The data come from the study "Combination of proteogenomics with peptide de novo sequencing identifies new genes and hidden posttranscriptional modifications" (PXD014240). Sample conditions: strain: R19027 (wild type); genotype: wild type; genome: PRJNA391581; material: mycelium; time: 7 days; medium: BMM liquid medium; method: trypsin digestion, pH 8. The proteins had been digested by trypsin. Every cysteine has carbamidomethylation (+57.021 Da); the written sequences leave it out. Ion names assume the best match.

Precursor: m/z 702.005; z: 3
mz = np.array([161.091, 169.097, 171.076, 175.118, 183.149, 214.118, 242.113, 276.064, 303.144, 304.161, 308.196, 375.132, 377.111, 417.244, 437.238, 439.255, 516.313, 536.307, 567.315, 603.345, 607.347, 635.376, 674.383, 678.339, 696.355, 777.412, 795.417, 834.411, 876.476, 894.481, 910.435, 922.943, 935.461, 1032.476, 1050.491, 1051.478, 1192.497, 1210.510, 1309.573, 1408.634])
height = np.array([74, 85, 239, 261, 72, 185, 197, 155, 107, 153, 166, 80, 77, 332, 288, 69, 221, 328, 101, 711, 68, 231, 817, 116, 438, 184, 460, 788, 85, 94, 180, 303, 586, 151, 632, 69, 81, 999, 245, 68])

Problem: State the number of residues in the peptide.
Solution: Residue count: 19.

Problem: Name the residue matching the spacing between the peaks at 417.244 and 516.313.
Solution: It works out to 99.069, which fits valine (V) (residue mass 99.068).

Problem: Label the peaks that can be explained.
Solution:
y1	175.118
y2	304.161
y3	417.244
y4	516.313
y5	603.345
y6	674.383
y7	834.411
y8	935.461
y9	1050.491
y10	1210.510
y11	1309.573
y12	1408.634
y16^2+	922.943
b6	567.315
b7	696.355
b8	795.417
b9	894.481
y9-H2O	1032.476
y10-H2O	1192.497
b2-H2O	171.076
b3-H2O	242.113
b7-H2O	678.339
b8-H2O	777.412
b9-H2O	876.476
a2	161.091
internal AP	169.097
internal CD	276.064
internal PPI	308.196
internal VCD	375.132
internal CDT	377.111
internal PPIE	437.238
internal PIEV	439.255
internal PPIEV	536.307
internal PPIEVV	635.376

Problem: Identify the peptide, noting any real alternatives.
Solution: TSAPPIEVVCDTCASVIER
Estimated probability: 99%